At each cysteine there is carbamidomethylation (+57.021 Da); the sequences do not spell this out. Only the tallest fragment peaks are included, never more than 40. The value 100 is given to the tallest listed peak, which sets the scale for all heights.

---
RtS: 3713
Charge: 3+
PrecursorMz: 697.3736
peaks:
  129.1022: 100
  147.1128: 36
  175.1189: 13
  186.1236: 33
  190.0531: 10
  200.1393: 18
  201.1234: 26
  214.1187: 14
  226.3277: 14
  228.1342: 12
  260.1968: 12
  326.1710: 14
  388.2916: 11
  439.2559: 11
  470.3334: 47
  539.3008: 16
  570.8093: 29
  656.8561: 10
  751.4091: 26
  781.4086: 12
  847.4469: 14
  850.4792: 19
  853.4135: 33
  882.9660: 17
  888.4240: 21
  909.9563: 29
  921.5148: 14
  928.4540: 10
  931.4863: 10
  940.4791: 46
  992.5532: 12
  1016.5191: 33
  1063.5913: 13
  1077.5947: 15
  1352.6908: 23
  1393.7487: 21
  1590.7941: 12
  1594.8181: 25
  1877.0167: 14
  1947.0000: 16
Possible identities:
1. NLADKAPSMVAAAVTYSKPR 0.90
PTMs: none
Molecular formula: C91H152N26O28S
Precursor error: -0.0 ppm
Explained intensity: 16%
Backbone bonds with an ion: 8 of 19
Protein match: ATP synthase F(0) complex subunit g, mitochondrial (Atp5mg, Q6PDU7)
Protein positions: 7-26
Measured neutral mass: 2089.099 Da
Residues the ladder does not order: N1-L2, A3-M9, T15-P19
Marked peaks:
175.1189 → y1
751.4091 → y6
850.4792 → y7
921.5148 → y8
992.5532 → y9
1063.5913 → y10
228.1342 → b2
928.4540 → b9
200.1393 → a2

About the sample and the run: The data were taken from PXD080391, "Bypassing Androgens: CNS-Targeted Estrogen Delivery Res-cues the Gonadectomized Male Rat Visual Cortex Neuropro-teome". The analysed material came from Rattus norvegicus. The study asks how androgen deprivation by orchiectomy changes the visual cortex proteome of male Brown Norway rats. It also tests whether brain-targeted estradiol delivery from DHED prodrug eye drops reverses these changes. The discovery comparison is intact (naive) versus orchiectomized rats, n=5 each; a second set compares orchiectomized rats given DHED or vehicle eye drops for 21 days. Experimental condition: strain: Brown Norway; material: visual cortex. Peptides were produced with trypsin as the protease. Data were collected on Orbitrap Exploris 480.